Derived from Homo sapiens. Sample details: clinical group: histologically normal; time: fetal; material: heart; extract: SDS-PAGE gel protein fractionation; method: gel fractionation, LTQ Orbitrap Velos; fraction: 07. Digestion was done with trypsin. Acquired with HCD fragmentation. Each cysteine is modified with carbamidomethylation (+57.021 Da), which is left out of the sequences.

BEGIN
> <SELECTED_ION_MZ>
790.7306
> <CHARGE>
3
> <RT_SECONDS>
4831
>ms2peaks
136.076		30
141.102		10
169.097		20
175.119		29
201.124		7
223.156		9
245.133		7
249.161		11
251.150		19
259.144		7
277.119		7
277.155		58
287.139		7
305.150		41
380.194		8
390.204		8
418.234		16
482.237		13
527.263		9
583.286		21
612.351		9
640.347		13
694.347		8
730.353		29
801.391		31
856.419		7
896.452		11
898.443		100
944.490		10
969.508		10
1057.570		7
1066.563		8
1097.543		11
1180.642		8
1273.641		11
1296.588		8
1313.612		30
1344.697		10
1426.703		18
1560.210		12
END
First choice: (+42.01)-VYLFELHITDAQPAFTGSYR
Probability correct: 99%
Competing matches: none
Mods: acetylation on the N-terminus | Formula: C111H160N26O32 | Bond coverage: 13 of 19 | Residues the ladder does not order: V1-Y2, F4-E5, L6-H7, T9-D10, G17-Y19
Labelled peaks:
175.119,y1
482.237,y4
583.286,y5
730.353,y6
801.391,y7
898.443,y8
1097.543,y10
1313.612,y12
1426.703,y13
305.150,b2
418.234,b3
694.347,b5
944.490,b7
1057.570,b8
1273.641,b10
1344.697,b11
1296.588,y12-NH3
287.139,b2-H2O
277.155,a2
141.102,internal-PA-CO
169.097,internal-PA
223.156,internal-LH-CO
251.150,internal-LH
277.119,internal-FE
380.194,internal-ELH
390.204,internal-LFE
527.263,internal-FELH
136.076,immonium Y